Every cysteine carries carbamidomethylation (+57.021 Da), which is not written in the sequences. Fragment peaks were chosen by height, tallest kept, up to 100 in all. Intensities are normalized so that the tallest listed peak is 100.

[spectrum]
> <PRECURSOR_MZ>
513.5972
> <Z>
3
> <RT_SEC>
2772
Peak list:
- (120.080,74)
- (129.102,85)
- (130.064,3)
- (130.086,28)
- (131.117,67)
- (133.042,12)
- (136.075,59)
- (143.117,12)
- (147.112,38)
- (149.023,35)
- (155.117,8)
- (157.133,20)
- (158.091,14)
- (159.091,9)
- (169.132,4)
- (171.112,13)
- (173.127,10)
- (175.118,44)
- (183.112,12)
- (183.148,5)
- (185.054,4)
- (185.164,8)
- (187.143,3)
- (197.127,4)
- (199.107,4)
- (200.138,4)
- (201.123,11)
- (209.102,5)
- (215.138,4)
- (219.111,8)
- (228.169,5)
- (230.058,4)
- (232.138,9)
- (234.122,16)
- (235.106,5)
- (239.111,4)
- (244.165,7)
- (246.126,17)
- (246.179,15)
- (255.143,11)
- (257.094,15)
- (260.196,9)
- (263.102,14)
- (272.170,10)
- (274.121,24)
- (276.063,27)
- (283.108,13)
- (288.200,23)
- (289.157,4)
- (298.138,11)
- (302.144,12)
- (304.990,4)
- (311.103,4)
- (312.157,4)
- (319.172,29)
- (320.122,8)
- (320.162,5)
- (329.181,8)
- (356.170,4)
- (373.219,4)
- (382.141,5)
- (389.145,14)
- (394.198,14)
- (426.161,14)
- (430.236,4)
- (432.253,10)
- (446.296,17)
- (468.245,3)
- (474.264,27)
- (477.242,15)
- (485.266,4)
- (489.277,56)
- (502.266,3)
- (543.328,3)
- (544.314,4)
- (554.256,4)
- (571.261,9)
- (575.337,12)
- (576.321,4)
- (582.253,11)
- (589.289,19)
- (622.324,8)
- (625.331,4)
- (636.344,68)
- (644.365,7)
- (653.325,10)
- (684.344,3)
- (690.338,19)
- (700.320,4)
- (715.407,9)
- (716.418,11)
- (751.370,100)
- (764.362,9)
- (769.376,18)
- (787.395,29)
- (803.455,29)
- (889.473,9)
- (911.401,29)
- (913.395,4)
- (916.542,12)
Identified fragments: y1 at 175.118; y2 at 272.170; y3 at 373.219; y4 at 474.264; y5 at 589.289; y6 at 690.338; y7 at 787.395; y7++ at 394.198; b2 at 228.169; b5 at 653.325; y1-NH3 at 158.091; y2-NH3 at 255.143; y7-H2O at 769.376; a5 at 625.331; int(FDY) at 426.161; int(KFDY) at 554.256; imm(F) at 120.080; imm(Y) at 136.075
Top hit: VKFDYVPTDTTPR, 99%
Molecular formula: C70H107N17O22 | Monoisotopic mass: 1537.7777 Da | Precursor error: -5.1 ppm | Matched intensity: 24% | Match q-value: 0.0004 | Protein match: ATPase MORC2A (Morc2a, Q69ZX6) | Species: Mus musculus | Observed mass: 1537.770 Da | Order taken from the database: V1-K2, F3-Y5
Probably co-isolated: LCDFGISGR (2+), giving y2 at 232.138; b2 at 274.121; y3 at 319.172; b3 at 389.145; y4 at 432.253; y5 at 489.277; y6 at 636.344; y7 at 751.370; y8 at 911.401

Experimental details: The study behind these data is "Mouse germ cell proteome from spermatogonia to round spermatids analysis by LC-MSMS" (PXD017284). The sample was obtained from Mus musculus. Proteins were subjected to digestion with trypsin. Spectra from Q Exactive HF, fragmentation method HCD.